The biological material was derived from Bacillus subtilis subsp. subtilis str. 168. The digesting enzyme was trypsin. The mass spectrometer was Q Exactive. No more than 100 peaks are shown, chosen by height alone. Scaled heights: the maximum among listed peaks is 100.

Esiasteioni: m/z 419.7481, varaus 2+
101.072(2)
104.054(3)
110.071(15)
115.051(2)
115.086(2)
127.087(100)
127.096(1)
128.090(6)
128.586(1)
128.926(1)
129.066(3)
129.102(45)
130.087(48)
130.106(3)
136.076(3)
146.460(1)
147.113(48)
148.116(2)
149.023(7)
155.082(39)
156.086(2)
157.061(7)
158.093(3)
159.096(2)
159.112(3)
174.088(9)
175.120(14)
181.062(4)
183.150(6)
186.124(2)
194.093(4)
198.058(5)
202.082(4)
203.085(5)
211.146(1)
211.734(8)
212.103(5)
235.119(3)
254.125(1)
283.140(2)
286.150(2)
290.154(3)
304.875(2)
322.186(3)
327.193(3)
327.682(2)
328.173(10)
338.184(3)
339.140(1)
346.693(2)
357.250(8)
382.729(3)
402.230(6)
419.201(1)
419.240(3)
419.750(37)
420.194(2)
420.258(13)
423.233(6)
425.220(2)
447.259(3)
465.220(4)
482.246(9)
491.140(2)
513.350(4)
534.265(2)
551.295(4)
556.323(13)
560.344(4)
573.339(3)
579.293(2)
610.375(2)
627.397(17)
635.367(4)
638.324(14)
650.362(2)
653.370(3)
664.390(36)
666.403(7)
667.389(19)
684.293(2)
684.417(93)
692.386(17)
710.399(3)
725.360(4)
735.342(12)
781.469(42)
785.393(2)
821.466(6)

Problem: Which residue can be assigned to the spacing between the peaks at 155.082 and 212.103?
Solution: The separation is 57.021, consistent with glycine (G) at residue mass 57.021.

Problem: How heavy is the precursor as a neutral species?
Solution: The expression (m/z − 1.00728) × 2 evaluates to 837.482 Da.

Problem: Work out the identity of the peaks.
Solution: 127.087 a2, 128.090 a2 M+1, 129.102 y1-H2O, 130.087 y1-NH3, 130.106 y1-H2O M+1, 147.113 y1, 148.116 y1 M+1, 155.082 b2, 156.086 b2 M+1, 183.150 int PL-CO, 194.093 b3-H2O, 211.146 int PL, 212.103 b3, 290.154 b6²⁺, 328.173 int GNR, 338.184 b7-NH3²⁺, 346.693 b7²⁺, 357.250 y3, 382.729 y7-NH3²⁺, 419.750 prec²⁺, 465.220 b5-NH3, 482.246 b5, 513.350 y4, 610.375 y5-NH3, 627.397 y5, 635.367 int PGNRPL, 664.390 a7, 667.389 y6-NH3, 684.417 y6, 692.386 b7, 781.469 y7

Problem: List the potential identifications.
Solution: GPGNRPLK (prob. 0.99)

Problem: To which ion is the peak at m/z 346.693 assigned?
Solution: Identity of m/z 346.693: b7²⁺ - the first 7 residues (GPGNRPL), charge 2+.

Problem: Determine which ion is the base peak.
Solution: m/z: 127.087 | Ion: a2 | Description: the first 2 residues (GP), charge 1+, minus CO